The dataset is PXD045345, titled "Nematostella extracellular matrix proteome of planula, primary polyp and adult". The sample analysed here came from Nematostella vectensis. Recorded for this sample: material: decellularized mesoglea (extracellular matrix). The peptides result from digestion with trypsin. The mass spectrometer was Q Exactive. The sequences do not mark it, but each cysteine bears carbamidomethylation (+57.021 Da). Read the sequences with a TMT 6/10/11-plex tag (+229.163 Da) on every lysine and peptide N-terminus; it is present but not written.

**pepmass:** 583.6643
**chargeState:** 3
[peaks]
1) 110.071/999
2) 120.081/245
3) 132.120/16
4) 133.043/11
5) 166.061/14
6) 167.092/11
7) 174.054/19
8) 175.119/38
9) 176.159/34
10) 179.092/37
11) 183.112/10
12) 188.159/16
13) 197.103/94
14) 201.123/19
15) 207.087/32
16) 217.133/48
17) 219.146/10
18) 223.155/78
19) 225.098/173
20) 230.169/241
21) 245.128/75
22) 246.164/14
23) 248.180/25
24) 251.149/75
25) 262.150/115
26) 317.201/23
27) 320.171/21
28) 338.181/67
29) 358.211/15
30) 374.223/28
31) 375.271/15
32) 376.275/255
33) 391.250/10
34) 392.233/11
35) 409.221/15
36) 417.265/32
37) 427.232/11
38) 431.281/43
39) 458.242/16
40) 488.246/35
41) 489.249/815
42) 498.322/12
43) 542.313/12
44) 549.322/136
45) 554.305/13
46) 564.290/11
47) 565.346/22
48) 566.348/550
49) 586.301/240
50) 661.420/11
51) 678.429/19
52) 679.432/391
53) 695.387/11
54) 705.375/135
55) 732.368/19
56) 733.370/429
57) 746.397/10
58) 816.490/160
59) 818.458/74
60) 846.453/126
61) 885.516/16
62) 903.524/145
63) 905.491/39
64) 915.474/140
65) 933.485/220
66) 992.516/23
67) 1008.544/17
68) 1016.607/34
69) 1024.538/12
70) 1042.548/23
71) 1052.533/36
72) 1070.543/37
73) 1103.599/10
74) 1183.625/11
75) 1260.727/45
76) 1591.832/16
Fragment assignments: [(110.07, "imm(H)"), (120.08, "imm(F)"), (183.11, "int. IS-H2O"), (197.10, "int. SH-CO"), (201.12, "int. IS"), (207.09, "int. SH-H2O"), (217.13, "int. PF-CO"), (223.16, "int. HL-CO"), (225.10, "int. SH"), (230.17, "whole tag"), (245.13, "int. PF"), (251.15, "int. HL"), (317.20, "b1"), (320.17, "int. ISH-H2O"), (338.18, "int. ISH"), (358.21, "int. PFI"), (374.22, "b2"), (376.28, "y1"), (489.25, "b3"), (549.32, "y2-NH3"), (566.35, "y2"), (586.30, "b4"), (661.42, "y3-H2O"), (679.43, "y3"), (695.39, "int. PFISHL"), (705.38, "a5"), (733.37, "b5"), (816.49, "y4"), (818.46, "a6"), (846.45, "b6"), (885.52, "y5-H2O"), (903.52, "y5"), (905.49, "a7"), (915.47, "b7-H2O"), (933.49, "b7"), (1016.61, "y6"), (1042.55, "a8"), (1052.53, "b8-H2O"), (1070.54, "b8"), (1183.63, "b9"), (1260.73, "y8")]
Top candidate: SGDPFISHLW[+3.9949]K, 90%
Modified residues: oxidation to kynurenine on W10
Theoretical neutral mass: 1747.9663 Da
Bond coverage: 10 of 10
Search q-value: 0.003
Organism: Nematostella vectensis
Neutral mass: 1747.971 Da